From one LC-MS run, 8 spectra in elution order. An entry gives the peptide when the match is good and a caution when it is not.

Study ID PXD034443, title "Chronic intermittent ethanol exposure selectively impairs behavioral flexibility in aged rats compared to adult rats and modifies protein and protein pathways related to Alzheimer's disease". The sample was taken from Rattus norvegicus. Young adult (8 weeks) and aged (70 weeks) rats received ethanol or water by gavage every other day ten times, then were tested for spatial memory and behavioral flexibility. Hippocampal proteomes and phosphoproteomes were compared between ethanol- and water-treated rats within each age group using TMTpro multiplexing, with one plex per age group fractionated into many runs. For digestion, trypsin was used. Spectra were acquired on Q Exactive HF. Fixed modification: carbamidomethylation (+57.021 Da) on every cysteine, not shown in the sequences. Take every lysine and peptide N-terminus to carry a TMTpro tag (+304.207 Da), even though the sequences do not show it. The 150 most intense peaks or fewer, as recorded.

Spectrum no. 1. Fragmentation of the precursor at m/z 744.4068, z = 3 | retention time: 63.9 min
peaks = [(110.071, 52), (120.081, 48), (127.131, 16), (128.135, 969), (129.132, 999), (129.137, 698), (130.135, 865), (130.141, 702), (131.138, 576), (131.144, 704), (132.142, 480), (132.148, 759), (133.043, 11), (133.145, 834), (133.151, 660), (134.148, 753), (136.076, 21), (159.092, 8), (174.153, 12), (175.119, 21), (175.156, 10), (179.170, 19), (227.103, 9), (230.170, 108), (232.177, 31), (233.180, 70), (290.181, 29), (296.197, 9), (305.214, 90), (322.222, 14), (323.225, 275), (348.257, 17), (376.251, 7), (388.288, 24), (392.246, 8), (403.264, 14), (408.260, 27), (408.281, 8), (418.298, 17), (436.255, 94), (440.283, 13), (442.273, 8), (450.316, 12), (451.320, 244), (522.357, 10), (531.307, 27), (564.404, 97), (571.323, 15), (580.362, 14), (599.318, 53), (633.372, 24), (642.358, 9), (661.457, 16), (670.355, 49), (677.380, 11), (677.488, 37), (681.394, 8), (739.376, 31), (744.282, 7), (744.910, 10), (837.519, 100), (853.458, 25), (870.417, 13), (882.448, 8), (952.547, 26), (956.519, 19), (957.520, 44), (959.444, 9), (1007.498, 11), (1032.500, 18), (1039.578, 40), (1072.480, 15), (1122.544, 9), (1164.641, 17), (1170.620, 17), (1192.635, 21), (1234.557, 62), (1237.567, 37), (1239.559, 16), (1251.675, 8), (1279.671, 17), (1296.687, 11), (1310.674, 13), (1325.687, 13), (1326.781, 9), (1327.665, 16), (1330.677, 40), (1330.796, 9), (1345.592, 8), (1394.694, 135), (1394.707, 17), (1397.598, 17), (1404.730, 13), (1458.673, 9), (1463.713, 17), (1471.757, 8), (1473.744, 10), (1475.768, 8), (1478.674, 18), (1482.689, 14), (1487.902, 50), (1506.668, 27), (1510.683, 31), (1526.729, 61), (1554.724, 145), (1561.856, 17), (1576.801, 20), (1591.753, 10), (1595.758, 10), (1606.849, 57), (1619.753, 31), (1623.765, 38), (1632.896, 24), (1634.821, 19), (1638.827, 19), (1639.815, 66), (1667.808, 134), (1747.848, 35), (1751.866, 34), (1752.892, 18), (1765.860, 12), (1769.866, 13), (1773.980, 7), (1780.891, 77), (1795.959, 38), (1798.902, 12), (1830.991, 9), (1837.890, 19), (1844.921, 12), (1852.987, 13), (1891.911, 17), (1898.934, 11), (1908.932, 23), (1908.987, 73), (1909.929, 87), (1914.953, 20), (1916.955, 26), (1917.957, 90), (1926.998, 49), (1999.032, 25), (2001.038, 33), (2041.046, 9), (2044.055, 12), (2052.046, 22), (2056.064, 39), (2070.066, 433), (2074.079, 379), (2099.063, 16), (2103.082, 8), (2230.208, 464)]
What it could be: unassigned

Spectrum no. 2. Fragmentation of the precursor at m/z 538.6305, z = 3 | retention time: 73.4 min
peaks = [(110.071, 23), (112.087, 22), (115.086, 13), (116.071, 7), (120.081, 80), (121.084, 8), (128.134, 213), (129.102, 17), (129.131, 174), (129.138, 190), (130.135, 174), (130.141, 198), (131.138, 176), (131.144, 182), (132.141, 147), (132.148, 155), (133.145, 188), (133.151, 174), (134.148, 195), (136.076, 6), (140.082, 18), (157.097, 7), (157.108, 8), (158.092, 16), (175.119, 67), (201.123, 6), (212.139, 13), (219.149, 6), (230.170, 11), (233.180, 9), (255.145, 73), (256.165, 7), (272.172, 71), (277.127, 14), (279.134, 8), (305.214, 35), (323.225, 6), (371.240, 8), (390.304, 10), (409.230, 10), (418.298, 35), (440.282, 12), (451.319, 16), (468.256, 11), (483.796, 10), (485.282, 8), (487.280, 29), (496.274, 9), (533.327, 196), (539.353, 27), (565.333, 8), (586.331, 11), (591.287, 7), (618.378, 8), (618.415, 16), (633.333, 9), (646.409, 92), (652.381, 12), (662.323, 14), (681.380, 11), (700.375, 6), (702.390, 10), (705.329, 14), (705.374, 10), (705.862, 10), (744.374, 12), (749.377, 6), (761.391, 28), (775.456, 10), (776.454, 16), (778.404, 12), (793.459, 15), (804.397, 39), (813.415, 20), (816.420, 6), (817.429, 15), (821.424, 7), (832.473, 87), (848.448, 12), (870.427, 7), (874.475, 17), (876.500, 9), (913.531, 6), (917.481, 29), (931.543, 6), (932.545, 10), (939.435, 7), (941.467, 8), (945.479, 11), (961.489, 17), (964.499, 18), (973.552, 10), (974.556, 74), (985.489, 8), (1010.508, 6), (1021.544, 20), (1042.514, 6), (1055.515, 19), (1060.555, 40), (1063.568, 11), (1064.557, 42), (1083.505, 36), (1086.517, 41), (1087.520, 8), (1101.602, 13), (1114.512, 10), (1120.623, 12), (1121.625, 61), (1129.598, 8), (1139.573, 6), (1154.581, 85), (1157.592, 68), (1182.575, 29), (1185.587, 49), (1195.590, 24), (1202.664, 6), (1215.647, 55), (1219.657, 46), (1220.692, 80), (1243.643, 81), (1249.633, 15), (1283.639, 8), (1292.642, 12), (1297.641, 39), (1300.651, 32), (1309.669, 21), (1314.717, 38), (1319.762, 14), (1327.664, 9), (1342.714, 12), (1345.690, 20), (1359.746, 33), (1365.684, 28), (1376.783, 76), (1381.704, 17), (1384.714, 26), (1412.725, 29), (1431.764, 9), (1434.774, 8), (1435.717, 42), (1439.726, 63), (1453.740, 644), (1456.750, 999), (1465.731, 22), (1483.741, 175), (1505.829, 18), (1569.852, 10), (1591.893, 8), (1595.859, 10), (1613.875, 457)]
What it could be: no peptide assigned

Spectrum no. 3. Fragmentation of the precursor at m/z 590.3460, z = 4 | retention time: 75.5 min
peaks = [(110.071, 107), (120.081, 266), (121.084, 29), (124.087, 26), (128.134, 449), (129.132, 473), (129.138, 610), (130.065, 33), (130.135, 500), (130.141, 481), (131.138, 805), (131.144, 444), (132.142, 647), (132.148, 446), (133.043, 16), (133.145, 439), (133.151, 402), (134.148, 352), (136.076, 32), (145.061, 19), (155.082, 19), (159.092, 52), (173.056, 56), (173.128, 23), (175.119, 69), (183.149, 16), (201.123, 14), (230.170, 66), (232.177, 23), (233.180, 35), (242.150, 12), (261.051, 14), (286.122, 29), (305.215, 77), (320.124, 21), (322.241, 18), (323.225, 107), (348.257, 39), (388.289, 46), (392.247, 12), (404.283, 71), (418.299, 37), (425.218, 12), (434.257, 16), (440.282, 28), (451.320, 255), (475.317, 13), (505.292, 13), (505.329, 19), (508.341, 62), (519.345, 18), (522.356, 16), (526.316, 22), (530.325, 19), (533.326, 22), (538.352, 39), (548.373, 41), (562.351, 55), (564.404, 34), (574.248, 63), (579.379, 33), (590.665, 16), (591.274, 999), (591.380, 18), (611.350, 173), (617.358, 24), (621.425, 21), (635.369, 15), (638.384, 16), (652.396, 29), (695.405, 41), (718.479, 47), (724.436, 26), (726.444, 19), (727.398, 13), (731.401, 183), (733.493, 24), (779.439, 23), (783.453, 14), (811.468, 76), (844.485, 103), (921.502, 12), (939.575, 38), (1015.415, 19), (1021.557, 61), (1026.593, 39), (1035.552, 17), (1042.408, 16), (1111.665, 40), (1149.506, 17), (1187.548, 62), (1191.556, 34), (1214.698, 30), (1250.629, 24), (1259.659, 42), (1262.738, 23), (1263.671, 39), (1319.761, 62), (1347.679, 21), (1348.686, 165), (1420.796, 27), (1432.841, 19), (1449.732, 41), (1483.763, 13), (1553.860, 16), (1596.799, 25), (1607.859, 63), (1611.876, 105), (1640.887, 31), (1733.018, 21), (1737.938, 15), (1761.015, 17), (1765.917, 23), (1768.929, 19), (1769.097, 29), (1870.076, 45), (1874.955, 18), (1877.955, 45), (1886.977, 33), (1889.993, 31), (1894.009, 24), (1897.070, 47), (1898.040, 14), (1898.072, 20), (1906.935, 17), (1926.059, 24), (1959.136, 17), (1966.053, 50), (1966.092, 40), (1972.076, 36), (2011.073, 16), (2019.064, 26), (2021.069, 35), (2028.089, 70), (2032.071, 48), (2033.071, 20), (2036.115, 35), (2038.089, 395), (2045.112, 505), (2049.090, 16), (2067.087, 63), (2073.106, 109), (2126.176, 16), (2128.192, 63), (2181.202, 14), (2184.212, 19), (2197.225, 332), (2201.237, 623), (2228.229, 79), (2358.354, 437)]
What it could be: unknown

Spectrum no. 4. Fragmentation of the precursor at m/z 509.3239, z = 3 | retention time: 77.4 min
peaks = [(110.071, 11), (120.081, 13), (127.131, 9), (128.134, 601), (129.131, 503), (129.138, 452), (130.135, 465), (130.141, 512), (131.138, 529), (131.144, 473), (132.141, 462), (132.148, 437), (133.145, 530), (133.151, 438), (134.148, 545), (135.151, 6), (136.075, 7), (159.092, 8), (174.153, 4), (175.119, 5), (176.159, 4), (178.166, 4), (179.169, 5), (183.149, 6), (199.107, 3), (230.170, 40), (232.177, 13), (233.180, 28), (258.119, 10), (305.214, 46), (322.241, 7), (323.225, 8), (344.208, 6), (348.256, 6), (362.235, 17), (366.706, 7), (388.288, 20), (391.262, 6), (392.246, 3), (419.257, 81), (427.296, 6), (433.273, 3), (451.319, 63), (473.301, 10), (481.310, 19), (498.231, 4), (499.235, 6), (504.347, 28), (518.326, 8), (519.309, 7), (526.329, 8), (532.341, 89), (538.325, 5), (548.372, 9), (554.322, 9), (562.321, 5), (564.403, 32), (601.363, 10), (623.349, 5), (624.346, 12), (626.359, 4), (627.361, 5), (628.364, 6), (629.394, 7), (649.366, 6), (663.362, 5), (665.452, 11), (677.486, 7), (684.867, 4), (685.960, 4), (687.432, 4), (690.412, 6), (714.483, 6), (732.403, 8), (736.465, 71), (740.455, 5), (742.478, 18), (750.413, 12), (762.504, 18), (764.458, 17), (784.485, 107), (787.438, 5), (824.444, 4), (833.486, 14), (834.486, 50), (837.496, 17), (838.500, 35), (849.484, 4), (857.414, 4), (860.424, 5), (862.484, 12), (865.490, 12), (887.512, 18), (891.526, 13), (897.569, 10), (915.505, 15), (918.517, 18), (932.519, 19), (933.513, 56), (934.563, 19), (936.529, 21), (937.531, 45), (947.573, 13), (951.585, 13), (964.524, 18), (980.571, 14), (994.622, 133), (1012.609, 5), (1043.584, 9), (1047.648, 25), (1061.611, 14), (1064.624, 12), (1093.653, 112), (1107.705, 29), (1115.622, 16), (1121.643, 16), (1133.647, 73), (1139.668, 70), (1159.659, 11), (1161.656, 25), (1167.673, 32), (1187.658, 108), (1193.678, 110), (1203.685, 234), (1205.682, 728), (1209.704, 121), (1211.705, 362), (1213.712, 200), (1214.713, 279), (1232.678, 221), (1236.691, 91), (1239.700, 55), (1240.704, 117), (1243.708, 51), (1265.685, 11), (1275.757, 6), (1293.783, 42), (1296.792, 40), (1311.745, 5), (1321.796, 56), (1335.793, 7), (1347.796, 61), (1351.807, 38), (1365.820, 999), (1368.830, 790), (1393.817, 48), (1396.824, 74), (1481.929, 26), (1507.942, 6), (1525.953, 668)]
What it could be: unassigned

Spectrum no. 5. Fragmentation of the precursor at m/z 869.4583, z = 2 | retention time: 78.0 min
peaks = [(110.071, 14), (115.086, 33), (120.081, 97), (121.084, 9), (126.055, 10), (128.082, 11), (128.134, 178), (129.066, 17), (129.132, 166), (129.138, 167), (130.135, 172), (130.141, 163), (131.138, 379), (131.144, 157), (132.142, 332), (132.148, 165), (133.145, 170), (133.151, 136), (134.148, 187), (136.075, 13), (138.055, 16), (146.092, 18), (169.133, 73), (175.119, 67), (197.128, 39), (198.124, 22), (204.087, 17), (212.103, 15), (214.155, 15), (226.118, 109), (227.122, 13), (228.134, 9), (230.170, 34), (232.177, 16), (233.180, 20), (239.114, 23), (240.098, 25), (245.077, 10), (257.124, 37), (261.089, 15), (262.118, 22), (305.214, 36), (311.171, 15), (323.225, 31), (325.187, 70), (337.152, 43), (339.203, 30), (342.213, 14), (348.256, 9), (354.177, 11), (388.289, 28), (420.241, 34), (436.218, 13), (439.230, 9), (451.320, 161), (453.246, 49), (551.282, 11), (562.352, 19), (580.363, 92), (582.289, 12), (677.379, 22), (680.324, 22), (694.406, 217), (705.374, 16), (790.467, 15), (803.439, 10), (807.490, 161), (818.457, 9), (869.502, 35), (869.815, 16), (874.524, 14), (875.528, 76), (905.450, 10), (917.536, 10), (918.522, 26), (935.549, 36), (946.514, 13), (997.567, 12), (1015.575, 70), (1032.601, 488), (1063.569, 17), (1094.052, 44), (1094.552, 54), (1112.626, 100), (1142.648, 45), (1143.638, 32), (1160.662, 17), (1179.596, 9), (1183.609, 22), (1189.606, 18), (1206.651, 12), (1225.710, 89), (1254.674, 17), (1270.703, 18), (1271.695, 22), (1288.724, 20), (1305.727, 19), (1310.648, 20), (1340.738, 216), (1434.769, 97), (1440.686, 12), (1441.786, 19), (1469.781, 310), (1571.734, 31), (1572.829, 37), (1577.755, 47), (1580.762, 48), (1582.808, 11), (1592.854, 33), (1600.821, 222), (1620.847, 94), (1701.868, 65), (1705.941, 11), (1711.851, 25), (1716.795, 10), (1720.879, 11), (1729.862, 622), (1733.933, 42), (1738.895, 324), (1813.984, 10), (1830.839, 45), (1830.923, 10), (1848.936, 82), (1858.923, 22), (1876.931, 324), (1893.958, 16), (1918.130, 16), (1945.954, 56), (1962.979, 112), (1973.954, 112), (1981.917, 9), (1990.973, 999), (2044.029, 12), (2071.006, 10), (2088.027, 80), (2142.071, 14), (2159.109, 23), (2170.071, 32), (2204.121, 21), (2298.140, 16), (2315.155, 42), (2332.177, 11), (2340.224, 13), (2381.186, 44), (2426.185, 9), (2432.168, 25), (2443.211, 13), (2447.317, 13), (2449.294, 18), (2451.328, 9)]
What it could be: unassigned

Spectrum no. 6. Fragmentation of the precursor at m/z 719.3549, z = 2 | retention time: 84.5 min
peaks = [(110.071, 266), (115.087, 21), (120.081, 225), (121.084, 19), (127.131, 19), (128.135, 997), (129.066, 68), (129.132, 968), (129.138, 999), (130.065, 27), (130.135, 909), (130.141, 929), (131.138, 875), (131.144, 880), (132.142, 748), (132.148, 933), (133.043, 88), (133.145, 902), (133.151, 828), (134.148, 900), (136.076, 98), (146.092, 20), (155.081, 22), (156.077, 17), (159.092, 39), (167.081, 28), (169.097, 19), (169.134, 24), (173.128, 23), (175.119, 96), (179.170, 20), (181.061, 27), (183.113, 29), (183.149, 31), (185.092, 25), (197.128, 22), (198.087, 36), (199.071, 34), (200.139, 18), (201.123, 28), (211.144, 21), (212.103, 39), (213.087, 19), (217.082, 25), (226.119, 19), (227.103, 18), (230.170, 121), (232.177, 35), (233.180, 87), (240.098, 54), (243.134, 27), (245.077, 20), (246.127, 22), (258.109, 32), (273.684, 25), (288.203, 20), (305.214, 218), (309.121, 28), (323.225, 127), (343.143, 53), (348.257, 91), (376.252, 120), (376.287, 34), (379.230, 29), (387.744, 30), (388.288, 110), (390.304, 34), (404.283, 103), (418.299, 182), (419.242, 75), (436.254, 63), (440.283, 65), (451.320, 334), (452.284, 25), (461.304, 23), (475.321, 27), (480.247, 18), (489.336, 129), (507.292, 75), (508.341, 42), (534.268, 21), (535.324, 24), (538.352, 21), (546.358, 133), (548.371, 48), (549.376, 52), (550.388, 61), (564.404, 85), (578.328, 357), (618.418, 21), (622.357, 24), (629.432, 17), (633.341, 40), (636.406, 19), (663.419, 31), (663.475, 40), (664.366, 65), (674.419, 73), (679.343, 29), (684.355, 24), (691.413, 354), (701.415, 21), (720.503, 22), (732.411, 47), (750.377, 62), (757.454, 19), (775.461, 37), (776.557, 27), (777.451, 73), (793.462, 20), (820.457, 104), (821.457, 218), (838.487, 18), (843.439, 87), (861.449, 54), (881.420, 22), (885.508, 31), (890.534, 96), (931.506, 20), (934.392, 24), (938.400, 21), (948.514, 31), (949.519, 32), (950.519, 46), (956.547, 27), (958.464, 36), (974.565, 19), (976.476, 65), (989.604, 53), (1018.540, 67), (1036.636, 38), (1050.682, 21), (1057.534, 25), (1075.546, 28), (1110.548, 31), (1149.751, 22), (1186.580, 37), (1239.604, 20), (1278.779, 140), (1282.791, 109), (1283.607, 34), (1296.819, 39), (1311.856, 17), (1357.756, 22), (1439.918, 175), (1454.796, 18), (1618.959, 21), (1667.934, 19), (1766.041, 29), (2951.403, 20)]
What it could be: not identified

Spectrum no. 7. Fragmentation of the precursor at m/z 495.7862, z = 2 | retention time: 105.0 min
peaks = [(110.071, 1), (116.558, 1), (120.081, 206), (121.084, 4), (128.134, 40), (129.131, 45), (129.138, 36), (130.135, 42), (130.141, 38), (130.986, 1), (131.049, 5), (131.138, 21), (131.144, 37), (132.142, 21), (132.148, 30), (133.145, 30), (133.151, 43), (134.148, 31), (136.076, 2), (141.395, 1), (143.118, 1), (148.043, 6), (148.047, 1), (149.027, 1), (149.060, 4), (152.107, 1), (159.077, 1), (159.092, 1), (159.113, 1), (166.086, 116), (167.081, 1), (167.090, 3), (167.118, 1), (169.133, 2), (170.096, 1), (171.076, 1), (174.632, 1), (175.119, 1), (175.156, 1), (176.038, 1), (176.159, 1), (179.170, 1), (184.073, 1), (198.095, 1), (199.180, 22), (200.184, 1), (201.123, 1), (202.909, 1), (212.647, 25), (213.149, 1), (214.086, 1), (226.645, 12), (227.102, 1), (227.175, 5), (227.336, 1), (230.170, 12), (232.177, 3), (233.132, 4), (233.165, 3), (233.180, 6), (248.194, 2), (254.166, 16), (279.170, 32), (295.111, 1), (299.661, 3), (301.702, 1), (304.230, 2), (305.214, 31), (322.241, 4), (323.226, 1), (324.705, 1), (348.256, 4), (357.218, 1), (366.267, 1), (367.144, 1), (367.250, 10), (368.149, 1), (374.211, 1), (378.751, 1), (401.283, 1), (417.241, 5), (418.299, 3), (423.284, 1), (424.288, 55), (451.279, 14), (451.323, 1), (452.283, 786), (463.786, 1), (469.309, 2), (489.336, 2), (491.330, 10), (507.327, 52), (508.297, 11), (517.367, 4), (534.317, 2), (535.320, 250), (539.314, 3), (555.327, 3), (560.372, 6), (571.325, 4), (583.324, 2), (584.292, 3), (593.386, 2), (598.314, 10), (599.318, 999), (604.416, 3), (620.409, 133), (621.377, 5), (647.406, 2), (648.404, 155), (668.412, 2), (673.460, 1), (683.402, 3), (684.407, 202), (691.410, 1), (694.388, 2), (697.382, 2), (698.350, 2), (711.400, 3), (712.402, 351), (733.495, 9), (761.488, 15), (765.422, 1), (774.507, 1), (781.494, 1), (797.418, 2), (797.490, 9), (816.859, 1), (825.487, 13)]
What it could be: no reliable match

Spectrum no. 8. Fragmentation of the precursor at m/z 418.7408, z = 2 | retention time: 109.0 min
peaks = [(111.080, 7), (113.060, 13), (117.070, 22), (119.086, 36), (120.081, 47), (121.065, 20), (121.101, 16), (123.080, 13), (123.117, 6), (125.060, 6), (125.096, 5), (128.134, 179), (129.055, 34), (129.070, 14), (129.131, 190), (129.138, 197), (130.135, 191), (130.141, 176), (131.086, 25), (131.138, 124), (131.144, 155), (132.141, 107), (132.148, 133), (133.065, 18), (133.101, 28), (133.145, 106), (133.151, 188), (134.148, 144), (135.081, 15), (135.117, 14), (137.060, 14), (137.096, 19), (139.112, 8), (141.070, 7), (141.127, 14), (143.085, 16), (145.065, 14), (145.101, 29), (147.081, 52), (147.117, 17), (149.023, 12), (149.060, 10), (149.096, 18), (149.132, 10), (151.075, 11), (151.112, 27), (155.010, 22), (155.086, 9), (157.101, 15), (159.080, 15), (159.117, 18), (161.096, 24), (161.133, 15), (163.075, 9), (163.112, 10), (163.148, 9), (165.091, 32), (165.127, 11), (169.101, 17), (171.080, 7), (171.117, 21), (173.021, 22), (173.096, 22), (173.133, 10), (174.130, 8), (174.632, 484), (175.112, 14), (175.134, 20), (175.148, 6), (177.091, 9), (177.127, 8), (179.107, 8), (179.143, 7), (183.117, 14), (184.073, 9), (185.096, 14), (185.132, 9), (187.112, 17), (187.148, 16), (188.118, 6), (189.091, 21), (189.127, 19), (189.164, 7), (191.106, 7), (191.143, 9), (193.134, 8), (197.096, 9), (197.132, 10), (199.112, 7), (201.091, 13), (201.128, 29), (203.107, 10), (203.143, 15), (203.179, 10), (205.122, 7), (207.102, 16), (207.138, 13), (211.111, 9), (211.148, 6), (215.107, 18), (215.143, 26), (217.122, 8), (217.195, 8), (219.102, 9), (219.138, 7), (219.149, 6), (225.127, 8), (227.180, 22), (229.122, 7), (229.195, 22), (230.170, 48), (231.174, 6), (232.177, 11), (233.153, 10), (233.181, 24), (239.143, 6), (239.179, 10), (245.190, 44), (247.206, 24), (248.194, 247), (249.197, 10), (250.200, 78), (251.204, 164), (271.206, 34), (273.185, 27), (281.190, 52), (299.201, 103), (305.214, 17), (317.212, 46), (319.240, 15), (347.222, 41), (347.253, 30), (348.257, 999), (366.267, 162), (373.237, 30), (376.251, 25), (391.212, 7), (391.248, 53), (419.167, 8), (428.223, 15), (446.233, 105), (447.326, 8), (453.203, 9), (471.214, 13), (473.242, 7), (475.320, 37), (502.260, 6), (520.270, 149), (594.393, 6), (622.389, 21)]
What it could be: unknown